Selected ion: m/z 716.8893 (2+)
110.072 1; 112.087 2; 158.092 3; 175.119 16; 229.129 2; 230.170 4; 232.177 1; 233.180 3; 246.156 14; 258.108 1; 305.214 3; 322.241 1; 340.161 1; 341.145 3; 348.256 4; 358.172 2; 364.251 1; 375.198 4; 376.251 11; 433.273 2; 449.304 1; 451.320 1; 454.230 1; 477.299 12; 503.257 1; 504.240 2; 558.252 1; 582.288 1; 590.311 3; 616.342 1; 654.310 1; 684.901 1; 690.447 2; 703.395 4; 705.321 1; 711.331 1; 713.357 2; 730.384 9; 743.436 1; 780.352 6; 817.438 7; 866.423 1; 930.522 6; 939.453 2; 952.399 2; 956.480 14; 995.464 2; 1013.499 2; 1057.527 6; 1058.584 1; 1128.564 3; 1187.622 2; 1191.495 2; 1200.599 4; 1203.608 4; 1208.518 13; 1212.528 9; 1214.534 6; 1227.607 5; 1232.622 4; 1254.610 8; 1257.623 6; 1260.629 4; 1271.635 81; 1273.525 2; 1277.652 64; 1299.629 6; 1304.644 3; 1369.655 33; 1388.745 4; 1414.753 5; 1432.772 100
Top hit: (+304.21)-ATPENLQEAR
Reliability: firm, 99%
PTMs: a TMTpro tag on the N-terminus
Formula: C54[13C]7H102N16[15N]2O21
Precursor error: -0.1 ppm
Share of listed intensity explained: 43%
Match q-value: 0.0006
From protein: Inter-alpha-trypsin inhibitor heavy chain H3 (LOC103060236, A0A9F2WBZ4)
Residues: 338-347
Observed mass: 1431.764 Da
Order not fixed by the main ion series: P3-E4
What each peak is: imm. R-NH3 (112.087) | y1-NH3 (158.092) | y1 (175.119) | y2-NH3 (229.129) | y2 (246.156) | whole tag (305.214) | int PEN (341.145) | a1 (348.256) | y3-NH3 (358.172) | y3 (375.198) | b1 (376.251) | a2 (449.304) | int PENL (454.230) | b2 (477.299) | y4 (503.257) | int PENLQ (582.288) | y5 (616.342) | b4 (703.395) | int PENLQE (711.331) | y6-NH3 (713.357) | y6 (730.384) | b5 (817.438) | b6 (930.522) | y8-NH3 (939.453) | y8 (956.480) | y9 (1057.527) | b7 (1058.584) | b8 (1187.622) | precursor (1432.772)

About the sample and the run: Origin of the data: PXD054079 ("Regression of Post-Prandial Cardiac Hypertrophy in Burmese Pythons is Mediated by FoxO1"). Sampled organism(s): Python bivittatus. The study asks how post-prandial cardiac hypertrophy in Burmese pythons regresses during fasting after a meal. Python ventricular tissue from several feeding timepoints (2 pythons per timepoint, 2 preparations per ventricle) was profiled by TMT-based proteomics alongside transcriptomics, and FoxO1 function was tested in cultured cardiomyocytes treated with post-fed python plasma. Recorded for this sample: material: heart ventricle tissue; mixed: pooled feeding timepoints (TMT multiplex). The digesting enzyme was trypsin. Note that the instrument was Q Exactive HF-X. These are deconvoluted peaks, so an ion of higher charge, the precursor included, can appear at its 1+ m/z.